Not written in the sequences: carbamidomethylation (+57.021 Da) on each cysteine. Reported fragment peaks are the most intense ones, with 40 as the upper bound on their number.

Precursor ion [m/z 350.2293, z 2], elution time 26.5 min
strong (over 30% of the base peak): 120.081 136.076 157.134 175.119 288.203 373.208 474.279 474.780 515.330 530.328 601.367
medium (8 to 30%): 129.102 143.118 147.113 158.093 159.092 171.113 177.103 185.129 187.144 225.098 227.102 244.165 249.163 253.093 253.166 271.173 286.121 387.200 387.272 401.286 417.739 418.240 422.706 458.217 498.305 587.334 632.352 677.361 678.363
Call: LAGGIIR
Chance of being right: 90%
Modified residues: none; Monoisotopic mass: 698.4439 Da; Precursor mass error: +0.2 ppm; Neutral mass: 698.444 Da; Residues whose order the peaks leave open: L1-A2
Ions assigned: 175.119 -> y1+ | 515.330 -> y5+ | 157.134 -> a2+ | 288.203 -> y2+ | 498.305 -> y5-NH3+ | 158.093 -> y1-NH3+ | 271.173 -> y2-NH3+ | 401.286 -> y3+ | 185.129 -> b2+

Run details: The sample: organism: Metallosphaera javensis; material: whole cells; treatment: none (host monoculture). Peptides were generated by digestion with trypsin. Spectra from Orbitrap Exploris 480, fragmentation method HCD.